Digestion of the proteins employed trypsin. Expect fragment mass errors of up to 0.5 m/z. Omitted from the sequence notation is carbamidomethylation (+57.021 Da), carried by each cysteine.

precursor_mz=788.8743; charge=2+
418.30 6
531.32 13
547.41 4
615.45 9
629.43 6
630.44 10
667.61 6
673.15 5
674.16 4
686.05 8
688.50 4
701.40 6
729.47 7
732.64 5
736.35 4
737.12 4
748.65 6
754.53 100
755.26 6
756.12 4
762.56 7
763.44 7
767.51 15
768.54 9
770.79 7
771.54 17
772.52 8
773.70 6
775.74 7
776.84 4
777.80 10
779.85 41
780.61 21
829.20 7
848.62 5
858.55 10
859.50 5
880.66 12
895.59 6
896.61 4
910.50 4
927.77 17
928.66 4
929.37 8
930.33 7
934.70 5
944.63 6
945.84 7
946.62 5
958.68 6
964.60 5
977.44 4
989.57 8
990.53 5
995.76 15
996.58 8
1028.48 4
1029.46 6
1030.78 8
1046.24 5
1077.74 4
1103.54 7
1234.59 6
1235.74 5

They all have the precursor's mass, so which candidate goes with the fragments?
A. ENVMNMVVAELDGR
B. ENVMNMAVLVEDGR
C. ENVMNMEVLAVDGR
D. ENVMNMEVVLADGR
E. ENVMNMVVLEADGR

ENVMNMEVVLADGR, listed as D. Per candidate, the matched b and y ions number 5 for A, 6 for B, 8 for C, 11 for D and 8 for E.

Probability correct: 99%
Assignments:
* 418.30 = y_4
* 531.32 = y_5
* 630.44 = y_6
* 701.40 = b_6-18
* 729.47 = y_7
* 779.85 = precursor-18^2+
* 858.55 = y_8
* 859.50 = y_8 iso1
* 929.37 = b_8-18
* 989.57 = y_9
* 990.53 = y_9 iso1
* 1028.48 = b_9-18
* 1029.46 = b_9-17
* 1103.54 = y_10
* 1234.59 = y_11
* 1235.74 = y_11 iso1